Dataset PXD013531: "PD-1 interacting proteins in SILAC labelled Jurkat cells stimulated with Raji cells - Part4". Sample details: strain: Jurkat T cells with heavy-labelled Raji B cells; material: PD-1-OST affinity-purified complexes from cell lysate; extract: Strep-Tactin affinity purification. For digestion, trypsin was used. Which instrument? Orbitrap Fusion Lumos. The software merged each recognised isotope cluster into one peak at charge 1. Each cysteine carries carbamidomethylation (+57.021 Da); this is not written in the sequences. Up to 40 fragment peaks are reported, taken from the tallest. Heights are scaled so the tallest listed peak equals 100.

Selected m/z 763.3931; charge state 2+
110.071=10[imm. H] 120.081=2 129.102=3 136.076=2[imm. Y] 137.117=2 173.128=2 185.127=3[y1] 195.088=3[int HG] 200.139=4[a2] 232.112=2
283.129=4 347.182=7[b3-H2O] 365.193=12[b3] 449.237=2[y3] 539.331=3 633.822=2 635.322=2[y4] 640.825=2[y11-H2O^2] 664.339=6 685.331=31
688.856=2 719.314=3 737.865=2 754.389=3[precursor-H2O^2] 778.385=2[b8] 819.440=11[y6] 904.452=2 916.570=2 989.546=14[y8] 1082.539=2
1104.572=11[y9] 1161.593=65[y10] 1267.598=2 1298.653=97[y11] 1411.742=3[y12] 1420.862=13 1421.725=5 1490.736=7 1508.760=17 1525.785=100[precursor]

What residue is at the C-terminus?
Arginine (R).

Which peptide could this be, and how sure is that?
NLHGDGIALWYTR(+10.01)
Estimated probability: 0.99
Lower-ranked matches: none

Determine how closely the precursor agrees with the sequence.
Computed m/z 763.3929, giving +0.2 ppm error.

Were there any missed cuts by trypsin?
Zero missed sites.